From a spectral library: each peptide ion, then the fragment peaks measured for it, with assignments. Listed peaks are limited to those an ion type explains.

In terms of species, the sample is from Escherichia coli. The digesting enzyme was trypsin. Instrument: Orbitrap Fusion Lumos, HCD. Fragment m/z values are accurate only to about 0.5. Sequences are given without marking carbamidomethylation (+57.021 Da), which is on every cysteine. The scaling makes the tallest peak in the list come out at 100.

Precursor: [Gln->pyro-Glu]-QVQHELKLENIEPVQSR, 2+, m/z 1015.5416
110.30	44	H immonium
112.17	41	b1
175.21	72	y1
373.16	25	y3-NH3
472.25	24	y4-NH3 or y8²⁺
476.25	59	b4
577.30	28	a5
586.31	61	y5
605.24	100	b5
606.24	40	b5 isotope
718.26	37	b6
942.40	38	y8
1071.47	25	y9
1184.59	34	y10
1312.69	24	y11
1313.66	19	y11 isotope
1425.74	21	y12
Estimated confidence: firm